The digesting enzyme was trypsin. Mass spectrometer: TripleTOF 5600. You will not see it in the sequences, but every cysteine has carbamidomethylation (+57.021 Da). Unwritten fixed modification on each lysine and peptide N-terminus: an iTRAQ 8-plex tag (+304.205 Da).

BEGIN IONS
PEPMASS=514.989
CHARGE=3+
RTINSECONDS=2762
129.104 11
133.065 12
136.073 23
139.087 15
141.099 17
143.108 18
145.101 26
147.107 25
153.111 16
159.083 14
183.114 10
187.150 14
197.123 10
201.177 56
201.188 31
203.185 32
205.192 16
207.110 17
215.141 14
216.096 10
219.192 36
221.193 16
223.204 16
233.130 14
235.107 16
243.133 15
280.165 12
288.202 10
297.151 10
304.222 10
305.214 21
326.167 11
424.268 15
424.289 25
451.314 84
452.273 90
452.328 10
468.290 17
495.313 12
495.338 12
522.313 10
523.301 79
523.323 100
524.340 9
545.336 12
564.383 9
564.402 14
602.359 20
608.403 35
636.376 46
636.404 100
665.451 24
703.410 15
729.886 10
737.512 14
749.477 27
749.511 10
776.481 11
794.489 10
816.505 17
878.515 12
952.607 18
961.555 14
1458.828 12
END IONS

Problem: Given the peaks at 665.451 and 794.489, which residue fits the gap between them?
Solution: The two peaks differ by 129.038; this matches glutamate (E), residue mass 129.043.

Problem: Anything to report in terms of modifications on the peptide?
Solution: The answer is no.

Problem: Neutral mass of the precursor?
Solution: Take the m/z, subtract 1.00728, multiply what remains by 3, and you get 1541.945 Da.

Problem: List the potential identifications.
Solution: FALLETIK
Estimated probability: 99%

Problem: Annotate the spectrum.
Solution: 305.214 = cleaved tag | 424.289 = a1 | 451.314 = y1 | 452.273 = b1 | 495.313 = a2 | 523.323 = b2 | 564.402 = y2 | 608.403 = a3 | 636.404 = b3 | 665.451 = y3 | 749.477 = b4 | 776.481 = y4-H2O | 794.489 = y4 | 878.515 = b5 | 961.555 = b6-H2O

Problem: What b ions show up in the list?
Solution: b1, b2, b3, b4 and b5.